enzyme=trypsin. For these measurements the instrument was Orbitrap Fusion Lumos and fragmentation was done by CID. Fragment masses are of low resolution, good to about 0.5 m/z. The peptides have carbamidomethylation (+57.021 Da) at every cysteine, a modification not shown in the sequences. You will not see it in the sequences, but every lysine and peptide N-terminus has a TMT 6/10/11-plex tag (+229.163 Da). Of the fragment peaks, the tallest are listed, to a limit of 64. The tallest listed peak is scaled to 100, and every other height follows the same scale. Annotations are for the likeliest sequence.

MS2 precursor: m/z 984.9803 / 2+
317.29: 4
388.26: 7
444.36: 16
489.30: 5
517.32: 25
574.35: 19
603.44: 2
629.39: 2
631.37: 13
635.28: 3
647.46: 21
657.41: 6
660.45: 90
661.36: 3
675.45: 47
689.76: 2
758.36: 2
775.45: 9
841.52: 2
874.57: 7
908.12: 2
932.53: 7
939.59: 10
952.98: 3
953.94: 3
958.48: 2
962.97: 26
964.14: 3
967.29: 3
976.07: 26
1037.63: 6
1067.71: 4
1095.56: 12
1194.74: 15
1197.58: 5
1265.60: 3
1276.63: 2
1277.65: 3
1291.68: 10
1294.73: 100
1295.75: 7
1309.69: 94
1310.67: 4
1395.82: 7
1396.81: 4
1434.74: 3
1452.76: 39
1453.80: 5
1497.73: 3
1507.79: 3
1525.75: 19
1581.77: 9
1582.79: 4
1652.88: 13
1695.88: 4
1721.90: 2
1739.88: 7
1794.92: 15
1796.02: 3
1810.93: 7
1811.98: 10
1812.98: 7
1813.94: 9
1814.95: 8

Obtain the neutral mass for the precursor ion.
Result 1967.946 Da; calc: (m/z − 1.00728) × 2.

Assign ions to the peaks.
y4 at 444.36 | y6 +SE at 660.45 | y7 +D at 775.45 | y8 +V at 874.57 | y9 +Y at 1037.63 | y10 +C at 1197.58 | y11 +P at 1294.73 | y12 +T at 1395.82 | y13 +G at 1452.76 | y14 +E at 1581.77 | y15 +A at 1652.88 | b1 +S at 317.29 | b2 +A at 388.26 | b3 +E at 517.32 | b4 +G at 574.35 | b5 +T at 675.45 | b7 +PC at 932.53 | b8 +Y at 1095.56 | b9 +V at 1194.74 | b10 +D at 1309.69 | b12 +SE at 1525.75 | b13 +G at 1582.79 | b14 +I at 1695.88 | b15 +V at 1794.92 | y7-NH3 at 758.36 | y11-H2O at 1276.63 | y11-NH3 at 1277.65 | y13-H2O at 1434.74 | b5-H2O at 657.41 | b10-H2O at 1291.68 | b12-H2O at 1507.79 | a3 at 489.30 | a5 at 647.46 | a12 at 1497.73 | p-H2O++ at 976.07 | y6 13C at 661.36 | y11 13C at 1295.75 | b10 13C at 1310.67 | y13 13C at 1453.80 | b15 13C at 1796.02

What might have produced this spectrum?
SAEGTPCYVDSEGIVR
Probability: 0.99

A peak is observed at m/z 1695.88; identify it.
For m/z 1695.88, the assignment is b14: the first 14 residues (SAEGTPCYVDSEGI), charge 1+.

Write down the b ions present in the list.
b1, b2, b3, b4, b5, b7, b8, b9, b10, b12, b13, b14 and b15.